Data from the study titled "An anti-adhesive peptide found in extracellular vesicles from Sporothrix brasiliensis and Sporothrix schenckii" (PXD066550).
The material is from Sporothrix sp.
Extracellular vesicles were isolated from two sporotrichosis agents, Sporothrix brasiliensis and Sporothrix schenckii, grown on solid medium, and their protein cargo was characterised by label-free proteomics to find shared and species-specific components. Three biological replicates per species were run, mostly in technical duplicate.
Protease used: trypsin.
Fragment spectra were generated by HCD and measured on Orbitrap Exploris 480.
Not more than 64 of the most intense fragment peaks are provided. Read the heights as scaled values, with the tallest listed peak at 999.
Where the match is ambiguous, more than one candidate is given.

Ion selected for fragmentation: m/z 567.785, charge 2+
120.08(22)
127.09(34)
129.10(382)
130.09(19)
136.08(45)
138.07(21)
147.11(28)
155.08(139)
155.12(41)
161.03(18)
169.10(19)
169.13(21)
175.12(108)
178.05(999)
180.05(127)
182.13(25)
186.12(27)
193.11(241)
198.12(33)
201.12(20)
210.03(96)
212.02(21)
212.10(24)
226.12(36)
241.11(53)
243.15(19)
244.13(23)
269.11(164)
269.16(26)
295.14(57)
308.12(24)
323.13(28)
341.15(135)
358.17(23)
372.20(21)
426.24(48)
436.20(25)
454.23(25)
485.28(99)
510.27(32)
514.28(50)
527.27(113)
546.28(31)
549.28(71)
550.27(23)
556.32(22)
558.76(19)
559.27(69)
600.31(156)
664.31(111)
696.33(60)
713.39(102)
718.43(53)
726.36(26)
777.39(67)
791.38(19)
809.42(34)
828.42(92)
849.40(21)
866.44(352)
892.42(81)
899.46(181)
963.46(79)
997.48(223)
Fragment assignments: 175.12 [y1 +R]; 436.20 [y3 +NM(+15.99)]; 549.28 [y4 +L]; 664.31 [y5 +D]; 777.39 [y6 +I]; 892.42 [y7 +D]; 963.46 [y8 +A]; 243.15 [b2 +(+43.01)-KA]; 358.17 [b3 +D]; 372.20 [y3-64]; 485.28 [y4-64]; 600.31 [y5-64]; 713.39 [y6-64]; 828.42 [y7-64]; 899.46 [y8-64]; 226.12 [b2-17]; 341.15 [b3-17]; 454.23 [b4-17]; 559.27 [prec-17^2]
Peptide: (+43.01)-KADIDLNM(+15.99)R
Certainty: good, 85%
Runners-up: anything else - speculative, 15%
Intensity explained: 28%
Cleavages seen: 7 of 8
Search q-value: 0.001
Order not shown by the fragments: N7-M8